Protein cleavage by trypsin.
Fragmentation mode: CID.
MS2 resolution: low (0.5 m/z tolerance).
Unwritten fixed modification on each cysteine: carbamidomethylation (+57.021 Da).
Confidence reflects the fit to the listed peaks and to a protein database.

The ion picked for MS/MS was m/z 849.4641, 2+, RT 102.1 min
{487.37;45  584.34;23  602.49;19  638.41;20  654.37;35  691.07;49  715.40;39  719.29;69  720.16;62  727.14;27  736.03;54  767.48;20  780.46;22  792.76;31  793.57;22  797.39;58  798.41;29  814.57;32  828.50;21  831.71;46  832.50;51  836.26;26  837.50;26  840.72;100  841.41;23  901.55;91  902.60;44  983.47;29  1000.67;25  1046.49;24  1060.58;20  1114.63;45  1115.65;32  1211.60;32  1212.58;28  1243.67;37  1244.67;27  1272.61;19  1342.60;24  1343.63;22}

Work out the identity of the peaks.
487.37 [y5], 602.49 [y6], 715.40 [y7], 814.57 [y8], 901.55 [y9], 1000.67 [y10], 1114.63 [y11], 1243.67 [y12], 691.07 [y13^2], 719.29 [y14^2], 797.39 [b7], 983.47 [b9], 1211.60 [b11], 780.46 [b7-NH3], 584.34 [b5 or y6-H2O], 840.72 [precursor-H2O^2], 841.41 [precursor-NH3^2], 798.41 [b7 isotope], 902.60 [y9 isotope], 1115.65 [y11 isotope], 1212.58 [b11 isotope], 1244.67 [y12 isotope]

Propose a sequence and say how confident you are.
LFGHENVSVLDGGLIK
Estimated probability: 99%

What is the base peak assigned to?
m/z 840.72 = precursor-H2O^2; the whole peptide after loss of water.

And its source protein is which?
Rhodanese domain-containing protein (A0A8W8I9F3), residues 134 to 149; number of other genes with the same peptide: 1.